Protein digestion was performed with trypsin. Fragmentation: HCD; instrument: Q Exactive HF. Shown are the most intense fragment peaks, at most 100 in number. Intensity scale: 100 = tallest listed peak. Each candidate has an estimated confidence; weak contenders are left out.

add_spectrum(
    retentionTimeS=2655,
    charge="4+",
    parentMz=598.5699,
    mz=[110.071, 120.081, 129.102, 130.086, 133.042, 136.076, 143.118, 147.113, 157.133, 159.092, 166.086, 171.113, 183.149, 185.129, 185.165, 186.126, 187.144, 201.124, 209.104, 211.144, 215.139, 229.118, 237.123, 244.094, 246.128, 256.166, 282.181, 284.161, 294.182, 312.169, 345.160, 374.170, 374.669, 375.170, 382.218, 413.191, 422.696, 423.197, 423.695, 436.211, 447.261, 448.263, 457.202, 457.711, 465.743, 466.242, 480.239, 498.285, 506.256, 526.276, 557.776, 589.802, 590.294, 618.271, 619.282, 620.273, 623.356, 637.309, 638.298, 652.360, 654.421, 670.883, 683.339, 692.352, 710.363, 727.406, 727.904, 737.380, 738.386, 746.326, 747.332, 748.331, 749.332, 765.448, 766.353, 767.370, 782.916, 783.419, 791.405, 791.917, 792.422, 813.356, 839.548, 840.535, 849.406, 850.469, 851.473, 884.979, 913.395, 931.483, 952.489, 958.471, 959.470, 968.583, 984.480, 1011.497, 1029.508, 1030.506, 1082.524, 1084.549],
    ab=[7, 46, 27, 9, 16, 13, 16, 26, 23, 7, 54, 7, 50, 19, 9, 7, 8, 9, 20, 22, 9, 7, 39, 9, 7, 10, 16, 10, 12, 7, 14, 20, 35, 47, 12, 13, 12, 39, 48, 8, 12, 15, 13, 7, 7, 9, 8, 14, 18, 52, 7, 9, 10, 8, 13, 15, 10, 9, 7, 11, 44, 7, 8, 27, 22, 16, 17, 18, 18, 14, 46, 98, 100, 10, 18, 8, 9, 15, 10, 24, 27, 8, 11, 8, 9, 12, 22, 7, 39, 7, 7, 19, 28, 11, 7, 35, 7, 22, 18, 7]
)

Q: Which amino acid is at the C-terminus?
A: Lysine, written K.

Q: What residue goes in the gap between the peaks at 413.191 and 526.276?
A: The difference is 113.085, which corresponds to leucine or isoleucine (L/I), residue mass 113.084.

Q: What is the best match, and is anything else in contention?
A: AHFGLPSVENEELEGKPPITVK
Est. probability: 0.99

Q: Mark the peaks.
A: 526.276 -> b5; 120.081 -> imm. F; 654.421 -> y6; 129.102 -> y1-H2O; 692.352 -> b7-H2O; 792.422 -> y14++ isotope; 147.113 -> y1; 791.917 -> y14++; 710.363 -> b7; 209.104 -> b2; 727.904 -> y13++ isotope; 727.406 -> y13++; 783.419 -> y14-NH3++; 498.285 -> a5; 413.191 -> b4; 447.261 -> y12+++; 968.583 -> y9; 839.548 -> y8; 284.161 -> int(PSV); 791.405 -> b8-H2O; 130.086 -> y1-NH3; 782.916 -> y14-H2O++; 884.979 -> y16++; 312.169 -> b6++; 110.071 -> imm. H

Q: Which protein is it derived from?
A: Transcription activator BRG1-like (F2P81_010390, A0A6A4SQQ7), residues 2744 to 2765 (other genes whose proteins hold it: 1).

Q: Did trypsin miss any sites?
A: There are none.

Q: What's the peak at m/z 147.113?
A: Assignment for m/z 147.113: y1, i.e. the last residue (K), charge 1+.

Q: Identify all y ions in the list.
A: y1, y6, y8, y9, y12, y13, y14 and y16.